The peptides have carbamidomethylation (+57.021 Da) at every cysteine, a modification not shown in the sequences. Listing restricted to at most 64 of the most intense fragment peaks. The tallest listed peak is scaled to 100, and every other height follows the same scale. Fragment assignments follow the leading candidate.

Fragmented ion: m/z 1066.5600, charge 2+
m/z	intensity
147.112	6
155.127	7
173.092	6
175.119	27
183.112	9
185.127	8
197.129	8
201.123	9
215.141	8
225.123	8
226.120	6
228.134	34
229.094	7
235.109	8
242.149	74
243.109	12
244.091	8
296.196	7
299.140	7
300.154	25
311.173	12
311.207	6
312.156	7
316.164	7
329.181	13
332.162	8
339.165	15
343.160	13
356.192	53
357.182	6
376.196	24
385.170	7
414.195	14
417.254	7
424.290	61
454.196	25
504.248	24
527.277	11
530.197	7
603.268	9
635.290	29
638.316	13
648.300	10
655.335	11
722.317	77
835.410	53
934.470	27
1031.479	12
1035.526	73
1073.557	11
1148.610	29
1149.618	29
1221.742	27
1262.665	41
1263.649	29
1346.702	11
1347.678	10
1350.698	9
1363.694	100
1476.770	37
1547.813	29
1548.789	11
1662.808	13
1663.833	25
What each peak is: 175.119: y1 +R | 376.196: y3 +SN | 504.248: y4 +Q | 635.290: y5 +M | 722.317: y6 +S | 835.410: y7 +L | 934.470: y8 +V | 1035.526: y9 +T | 1148.610: y10 +L | 1262.665: y11 +N | 1363.694: y12 +T | 1476.770: y13 +L | 1547.813: y14 +A | 242.149: b2 +LQ | 356.192: b3 +N | 655.335: b6 +LDA | 225.123: b2-NH3 | 339.165: b3-NH3 | 638.316: b6-NH3 | 183.112: internal-TV-H2O | 185.127: internal-AL | 197.129: internal-LT-H2O | 201.123: internal-TV | 215.141: internal-LT | 228.134: internal-NL | 243.109: internal-QN | 300.154: internal-LDA | 311.173: internal-LTN-H2O | 329.181: internal-LTN | 332.162: internal-LSM | 343.160: internal-NLD | 414.195: internal-NLDA | 1149.618: y10 isotope
Leading candidate: LQNLDALTNLTVLSMQSNR selected as M+1, 90%
PTMs: none | Chemical formula: C89H155N27O31S | Calculated monoisotopic mass: 2130.1103 Da | Matched intensity: 71% | Source protein: Protein phosphatase 1 regulatory subunit 7 (PPP1R7, Q15435) | Taxon: Homo sapiens | Precursor neutral mass: 2131.105 Da (M+1 peak)

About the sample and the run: Sample organism: Homo sapiens. Conditions of this sample: material: eutopic endometrial stromal cells; clinical group: control (no endometriosis); method: SILAC spike-in standard, Q Exactive LC-MS/MS. Proteins were subjected to digestion with trypsin. Fragmentation = HCD.